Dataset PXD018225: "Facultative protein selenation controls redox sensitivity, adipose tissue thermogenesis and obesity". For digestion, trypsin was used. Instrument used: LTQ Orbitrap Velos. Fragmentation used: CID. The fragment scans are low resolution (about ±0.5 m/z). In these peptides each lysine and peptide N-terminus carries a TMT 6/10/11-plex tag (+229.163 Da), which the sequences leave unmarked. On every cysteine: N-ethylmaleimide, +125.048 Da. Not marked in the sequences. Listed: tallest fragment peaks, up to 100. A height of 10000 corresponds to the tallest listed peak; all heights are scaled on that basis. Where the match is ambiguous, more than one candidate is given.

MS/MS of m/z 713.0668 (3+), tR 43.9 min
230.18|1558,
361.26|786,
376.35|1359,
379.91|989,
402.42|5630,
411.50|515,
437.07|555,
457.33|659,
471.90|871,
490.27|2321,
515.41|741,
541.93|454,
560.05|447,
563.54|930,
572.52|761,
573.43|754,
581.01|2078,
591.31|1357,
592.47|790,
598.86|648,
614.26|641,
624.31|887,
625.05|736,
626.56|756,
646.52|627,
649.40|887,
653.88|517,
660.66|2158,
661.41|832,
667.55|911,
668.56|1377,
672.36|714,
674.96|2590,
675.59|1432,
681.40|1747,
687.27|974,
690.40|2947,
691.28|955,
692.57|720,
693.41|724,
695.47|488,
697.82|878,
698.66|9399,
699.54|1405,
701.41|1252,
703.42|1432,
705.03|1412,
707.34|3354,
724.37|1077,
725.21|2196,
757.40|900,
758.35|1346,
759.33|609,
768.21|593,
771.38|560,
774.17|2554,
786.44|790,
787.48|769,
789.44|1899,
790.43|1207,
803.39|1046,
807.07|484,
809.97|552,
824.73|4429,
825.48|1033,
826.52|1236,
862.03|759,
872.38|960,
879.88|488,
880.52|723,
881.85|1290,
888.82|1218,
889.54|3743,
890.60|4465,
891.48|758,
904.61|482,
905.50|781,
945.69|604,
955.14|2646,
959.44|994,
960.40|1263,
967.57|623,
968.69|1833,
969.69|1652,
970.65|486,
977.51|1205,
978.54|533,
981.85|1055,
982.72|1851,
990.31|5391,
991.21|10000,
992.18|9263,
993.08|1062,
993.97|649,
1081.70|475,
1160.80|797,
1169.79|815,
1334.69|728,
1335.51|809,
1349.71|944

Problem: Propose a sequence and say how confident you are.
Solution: METVVTSPMEGTIRK - firm

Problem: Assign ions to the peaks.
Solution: 361.26: b1 | 376.35: y1 | 402.42: y5^2 | 490.27: b2 | 515.41: y2-17 | 581.01: y8^2 | 591.31: b3 | 624.31: y9^2 | 672.36: b4-18 | 674.96: y10^2 | 690.40: b4 | 691.28: b4 isotope | 707.34: precursor-18^3 | 724.37: y11^2 | 771.38: b5-18 | 774.17: y12^2 | 786.44: y5-17 | 789.44: b5 | 790.43: b5 isotope | 803.39: b13^2 or y5 | 824.73: y13^2 | 872.38: b6-18 or b14-18^2 | 881.85: b14^2 | 890.60: b6 | 891.48: b6 isotope | 977.51: b7 | 978.54: b7 isotope | 1160.80: y8 | 1334.69: b10

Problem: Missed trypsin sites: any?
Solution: After R14; 1 in total.

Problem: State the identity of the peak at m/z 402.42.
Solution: The ion at m/z 402.42 is y5^2, corresponding to the last 5 residues (GTIRK), charge 2+.